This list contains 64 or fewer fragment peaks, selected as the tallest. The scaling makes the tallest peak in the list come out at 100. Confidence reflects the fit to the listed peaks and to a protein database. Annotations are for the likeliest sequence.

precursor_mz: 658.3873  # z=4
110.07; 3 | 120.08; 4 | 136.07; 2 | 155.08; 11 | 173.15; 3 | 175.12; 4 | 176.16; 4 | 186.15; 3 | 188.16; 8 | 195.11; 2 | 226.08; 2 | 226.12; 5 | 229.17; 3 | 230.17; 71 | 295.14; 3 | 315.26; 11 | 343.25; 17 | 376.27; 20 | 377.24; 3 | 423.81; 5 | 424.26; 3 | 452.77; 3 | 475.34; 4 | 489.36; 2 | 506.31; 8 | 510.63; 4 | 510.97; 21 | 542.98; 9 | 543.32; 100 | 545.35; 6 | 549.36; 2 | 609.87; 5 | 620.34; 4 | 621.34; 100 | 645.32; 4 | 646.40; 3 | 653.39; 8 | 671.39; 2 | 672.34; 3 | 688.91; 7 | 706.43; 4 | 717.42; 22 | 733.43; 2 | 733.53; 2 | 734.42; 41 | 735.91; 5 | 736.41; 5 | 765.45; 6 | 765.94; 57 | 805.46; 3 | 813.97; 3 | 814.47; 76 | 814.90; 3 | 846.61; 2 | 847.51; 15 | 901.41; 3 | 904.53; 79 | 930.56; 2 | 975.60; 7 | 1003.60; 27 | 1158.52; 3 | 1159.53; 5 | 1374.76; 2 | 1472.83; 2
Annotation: {"376.27": "y1", "733.53": "y2", "846.61": "y3", "423.81": "y3++", "545.35": "y5++", "609.87": "y6++", "653.39": "y7++", "688.91": "y8++", "717.42": "y9++", "765.94": "y10++", "510.97": "y10+++", "814.47": "y11++", "543.32": "y11+++", "343.25": "b1", "506.31": "b2", "621.34": "b3", "734.42": "b4", "847.51": "b5", "904.53": "b6", "1003.60": "b7", "805.46": "y11-H2O++", "315.26": "a1", "706.43": "a4", "975.60": "a7", "155.08": "internal PG", "195.11": "internal PP", "226.12": "internal PGA", "136.07": "imm(Y)", "230.17": "cleaved tag"}
Possible peptides:
- (tmt)-LYDILGVPPGASENELK(tmt)K(tmt): firm
Molecular formula: C112[13C]12H203N24[15N]3O34; Monoisotopic mass: 2629.5299 Da; Error: -3.7 ppm; Precursor neutral mass: 2629.520 Da; Stretches of unproven order: N14-E15

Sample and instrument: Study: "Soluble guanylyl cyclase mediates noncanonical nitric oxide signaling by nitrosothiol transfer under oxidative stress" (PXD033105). The study covers Mus musculus and Rattus norvegicus. Digestion was done with trypsin. Spectra were acquired on Q Exactive HF.